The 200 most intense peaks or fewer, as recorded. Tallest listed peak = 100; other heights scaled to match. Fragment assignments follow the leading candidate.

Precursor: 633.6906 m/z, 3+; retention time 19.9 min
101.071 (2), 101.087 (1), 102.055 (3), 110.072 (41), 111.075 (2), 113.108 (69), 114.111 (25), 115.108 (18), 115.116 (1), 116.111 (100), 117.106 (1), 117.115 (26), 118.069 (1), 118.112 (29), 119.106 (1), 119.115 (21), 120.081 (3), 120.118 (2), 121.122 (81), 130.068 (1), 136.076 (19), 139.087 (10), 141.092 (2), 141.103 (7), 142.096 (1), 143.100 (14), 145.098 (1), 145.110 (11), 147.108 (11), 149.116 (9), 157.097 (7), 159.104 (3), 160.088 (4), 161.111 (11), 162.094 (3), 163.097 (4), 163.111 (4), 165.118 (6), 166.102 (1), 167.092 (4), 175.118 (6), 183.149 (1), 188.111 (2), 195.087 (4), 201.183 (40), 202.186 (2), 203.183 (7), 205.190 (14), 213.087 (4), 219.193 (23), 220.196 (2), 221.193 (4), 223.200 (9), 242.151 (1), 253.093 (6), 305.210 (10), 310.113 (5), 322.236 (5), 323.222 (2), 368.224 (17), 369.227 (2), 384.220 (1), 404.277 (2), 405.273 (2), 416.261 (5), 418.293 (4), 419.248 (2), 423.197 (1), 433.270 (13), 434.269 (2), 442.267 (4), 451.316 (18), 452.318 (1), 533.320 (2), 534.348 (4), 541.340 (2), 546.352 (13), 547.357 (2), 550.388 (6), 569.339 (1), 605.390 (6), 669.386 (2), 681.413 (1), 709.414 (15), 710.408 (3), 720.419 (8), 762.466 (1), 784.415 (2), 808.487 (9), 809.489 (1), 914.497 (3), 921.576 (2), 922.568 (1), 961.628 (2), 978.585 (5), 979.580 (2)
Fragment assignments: y1 +K(itraq8) (451.316) | y3 +AM(ox) (669.386) | y4 +D (784.415) | b1 +(itraq8)-Q (433.270) | b2 +L (546.352) | b3 +Y (709.414) | b4 +V (808.487) | b5 +L (921.576) | b6 +G (978.585) | y3-CH4SO (605.390) | y4-CH4SO (720.419) | y6-CH4SO (914.497) | a1 (405.273) | a3 (681.413) | internal GHD (310.113) | internal LGHD (423.197) | immonium Q (101.071) | immonium H (110.072) | immonium Y (136.076) | whole tag (305.210) | reporter ion (113.108) | reporter ion (114.111) | reporter ion (115.108) | reporter ion (115.116) | reporter ion (116.111) | reporter ion (117.106) | reporter ion (117.115) | reporter ion (118.112) | reporter ion (119.106) | reporter ion (119.115) | reporter ion (120.118) | reporter ion (121.122) | immonium H 13C (111.075) | b1 13C (434.269) | y1 13C (452.318) | b2 13C (547.357) | b4 13C (809.489) | b6 13C (979.580)
Ranked matches:
* (itraq8)-QLYVLGHDAM(ox)K(itraq8) (prob. 99%)
Modified residues: an iTRAQ 8-plex tag on the N-terminus, oxidation on M10 and an iTRAQ 8-plex tag on K11 | Chemical formula: C71[13C]14H139N21[15N]2O23S | Explained intensity: 64% | Backbone bonds with an ion: 9 of 10 | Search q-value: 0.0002 | Observed mass: 1898.050 Da

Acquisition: The sample was obtained from Acanthochromis polyacanthus. The sample: material: whole brain; time: juvenile, 5 weeks old; extract: protein, tryptic peptides, SCX fractionated; mixed channels: control and elevated CO2 (short-term, long-term, inter-generational) for sensitive and tolerant parental phenotypes. Proteolysis: trypsin. The measurements were made on Q Exactive HF.